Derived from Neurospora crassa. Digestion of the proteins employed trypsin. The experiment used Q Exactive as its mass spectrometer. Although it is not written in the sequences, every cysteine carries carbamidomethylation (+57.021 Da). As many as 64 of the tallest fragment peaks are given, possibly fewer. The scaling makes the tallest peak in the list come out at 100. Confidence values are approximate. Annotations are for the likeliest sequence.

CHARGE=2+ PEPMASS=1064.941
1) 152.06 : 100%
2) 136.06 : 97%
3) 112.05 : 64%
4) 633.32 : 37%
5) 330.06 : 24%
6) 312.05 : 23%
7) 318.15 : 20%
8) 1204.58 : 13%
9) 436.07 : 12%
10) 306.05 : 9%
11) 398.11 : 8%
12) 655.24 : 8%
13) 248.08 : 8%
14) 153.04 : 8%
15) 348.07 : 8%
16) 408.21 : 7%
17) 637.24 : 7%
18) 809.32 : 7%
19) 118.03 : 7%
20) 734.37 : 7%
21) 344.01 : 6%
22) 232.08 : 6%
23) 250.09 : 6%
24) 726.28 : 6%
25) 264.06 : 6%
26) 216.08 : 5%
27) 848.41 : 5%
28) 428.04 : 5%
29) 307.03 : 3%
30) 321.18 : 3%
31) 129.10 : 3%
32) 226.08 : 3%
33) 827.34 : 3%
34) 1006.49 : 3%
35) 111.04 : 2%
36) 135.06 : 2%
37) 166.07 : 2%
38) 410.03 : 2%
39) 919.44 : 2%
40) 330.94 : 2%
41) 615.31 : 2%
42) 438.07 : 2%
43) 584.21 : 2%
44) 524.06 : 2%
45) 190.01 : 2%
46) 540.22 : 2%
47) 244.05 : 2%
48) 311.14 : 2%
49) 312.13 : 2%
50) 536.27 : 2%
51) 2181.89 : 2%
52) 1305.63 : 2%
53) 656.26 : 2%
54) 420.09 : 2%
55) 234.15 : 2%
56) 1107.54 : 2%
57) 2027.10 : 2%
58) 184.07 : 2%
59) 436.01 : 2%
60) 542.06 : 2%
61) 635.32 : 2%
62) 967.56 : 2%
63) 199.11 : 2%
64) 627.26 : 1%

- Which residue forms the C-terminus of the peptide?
  K, lysine.

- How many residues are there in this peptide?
  It contains 25 residues.

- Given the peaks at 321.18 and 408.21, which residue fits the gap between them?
  It works out to 87.03, which fits serine (S) (residue mass 87.03).

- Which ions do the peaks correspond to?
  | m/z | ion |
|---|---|
| 234.15 | y2 |
| 321.18 | y3 |
| 408.21 | y4 |
| 536.27 | y6 |
| 633.32 | y7 |
| 734.37 | y8 |
| 848.41 | y9 |
| 919.44 | y10 |
| 1006.49 | y11 |
| 1107.54 | y12 |
| 1204.58 | y13 |
| 1305.63 | y14 |
| 129.10 | y1-H2O |
| 615.31 | y7-H2O |
| 584.21 | b9-H3PO4 |
| 655.24 | b10-H3PO4 |
| 726.28 | b11-H3PO4 |
| 827.34 | b12-H3PO4 |

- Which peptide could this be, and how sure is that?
  DGGGGGGS[+79.9663]GAATPTSANTPGASSSK [90%] / DGGGGGGSGAAT[+79.9663]PTSANTPGASSSK [5%]
The peaks do not settle the modification site.

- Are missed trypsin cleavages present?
  The peptide contains none.

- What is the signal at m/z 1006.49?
  Ion: y11. m/z: 1006.49. Corresponds to the last 11 residues (SANTPGASSSK), charge 1+.

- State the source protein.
  Protein AF-9 homolog (yaf9, Q7RZK7), residues 178 to 202.

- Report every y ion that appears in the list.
  y2, y3, y4, y6, y7, y8, y9, y10, y11, y12, y13 and y14.